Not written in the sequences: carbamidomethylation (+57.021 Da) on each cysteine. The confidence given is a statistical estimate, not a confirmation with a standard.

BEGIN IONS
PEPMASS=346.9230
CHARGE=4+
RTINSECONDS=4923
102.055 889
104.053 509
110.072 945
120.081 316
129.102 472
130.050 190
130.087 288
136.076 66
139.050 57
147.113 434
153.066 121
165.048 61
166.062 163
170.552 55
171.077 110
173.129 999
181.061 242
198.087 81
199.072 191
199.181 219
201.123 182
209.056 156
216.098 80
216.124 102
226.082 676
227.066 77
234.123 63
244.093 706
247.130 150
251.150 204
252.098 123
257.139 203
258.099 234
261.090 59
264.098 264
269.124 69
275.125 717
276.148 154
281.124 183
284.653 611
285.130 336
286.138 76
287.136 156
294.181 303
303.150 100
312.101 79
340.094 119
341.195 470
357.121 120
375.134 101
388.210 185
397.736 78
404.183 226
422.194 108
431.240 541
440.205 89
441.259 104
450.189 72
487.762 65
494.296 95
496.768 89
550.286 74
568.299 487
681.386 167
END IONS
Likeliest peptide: ENMESLIHHFK
Match probability: 99%
Competing matches: nothing close
Modifications: none
Elemental formula: C61H93N17O18S
Error: +1.7 ppm
Intensity explained: 71%
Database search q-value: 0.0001
Observed mass: 1383.663 Da
Stretches of unproven order: E1-N2, E4-S5
Interpreted peaks: 147.113 [y1], 294.181 [y2], 431.240 [y3], 216.124 [y3^2+], 568.299 [y4], 284.653 [y4^2+], 681.386 [y5], 341.195 [y5^2+], 397.736 [y6^2+], 244.093 [b2], 375.134 [b3], 129.102 [y1-H2O], 130.087 [y1-NH3], 550.286 [y4-H2O], 496.768 [y8-H2O^2+], 226.082 [b2-H2O], 227.066 [b2-NH3], 357.121 [b3-H2O], 102.055 [a1], 216.098 [a2], 173.129 [internal SL-CO], 201.123 [internal SL], 247.130 [internal HH-CO], 251.150 [internal IH], 261.090 [internal ME], 275.125 [internal HH], 388.210 [internal IHH], 422.194 [internal HHF], 104.053 [imm. M], 110.072 [imm. H], 120.081 [imm. F]

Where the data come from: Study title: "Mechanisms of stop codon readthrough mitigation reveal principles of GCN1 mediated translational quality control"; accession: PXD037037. Species listed for the study: Caenorhabditis elegans and Homo sapiens. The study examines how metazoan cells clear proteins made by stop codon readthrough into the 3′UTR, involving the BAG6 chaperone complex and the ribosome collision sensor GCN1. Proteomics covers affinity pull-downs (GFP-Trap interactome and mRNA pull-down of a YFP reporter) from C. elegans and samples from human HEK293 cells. Proteins were proteolysed with trypsin. The peptide ions were fragmented by HCD; the mass spectrometer was Q Exactive HF.